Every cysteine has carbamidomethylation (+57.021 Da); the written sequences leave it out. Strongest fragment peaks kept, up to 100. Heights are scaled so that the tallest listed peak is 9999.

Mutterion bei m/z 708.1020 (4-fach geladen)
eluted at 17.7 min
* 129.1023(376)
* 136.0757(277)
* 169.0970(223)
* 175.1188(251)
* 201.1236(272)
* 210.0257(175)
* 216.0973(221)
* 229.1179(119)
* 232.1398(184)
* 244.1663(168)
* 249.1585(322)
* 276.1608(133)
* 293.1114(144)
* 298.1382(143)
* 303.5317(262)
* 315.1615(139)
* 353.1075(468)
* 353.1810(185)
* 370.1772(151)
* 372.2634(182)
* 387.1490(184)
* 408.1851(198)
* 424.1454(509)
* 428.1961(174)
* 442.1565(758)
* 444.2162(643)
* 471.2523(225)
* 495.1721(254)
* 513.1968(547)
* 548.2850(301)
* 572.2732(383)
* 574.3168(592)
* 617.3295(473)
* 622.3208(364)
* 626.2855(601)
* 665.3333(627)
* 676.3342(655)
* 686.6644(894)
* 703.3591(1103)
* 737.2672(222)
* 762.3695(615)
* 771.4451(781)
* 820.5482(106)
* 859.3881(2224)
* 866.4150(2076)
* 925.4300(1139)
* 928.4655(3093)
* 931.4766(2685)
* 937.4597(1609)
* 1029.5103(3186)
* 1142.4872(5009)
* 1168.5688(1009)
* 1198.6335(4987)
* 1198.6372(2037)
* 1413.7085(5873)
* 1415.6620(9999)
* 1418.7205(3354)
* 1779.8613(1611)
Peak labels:
m/z 866.42: y7
m/z 1779.86: b19
m/z 937.46: y8
m/z 703.36: y6
m/z 1168.57: b13
m/z 442.16: b5
m/z 574.32: y5
m/z 513.20: b6
m/z 424.15: b5-H2O
m/z 353.11: b4-H2O
m/z 129.10: y1-H2O
m/z 136.08: imm. Y
m/z 372.26: y3
m/z 244.17: y2
What it could be:
- [Gln->pyro-Glu]-QDGSAAGKPSASKPAESLNLAYESDKPK 90%
Mods: cyclisation to pyroglutamate on the N-terminus; Share of listed intensity explained: 17%; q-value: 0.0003; Protein's organism: Chlamydomonas reinhardtii; Observed mass: 2828.379 Da

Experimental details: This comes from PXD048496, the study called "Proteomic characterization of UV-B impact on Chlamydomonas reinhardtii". Organism of origin: Chlamydomonas reinhardtii. Recorded for this sample: material: cells, membrane-enriched pellet; treatment: control (UV-B blocked); time: 16 h; medium: High Salt Medium. Digested with trypsin. Instrument for these spectra: Q Exactive HF.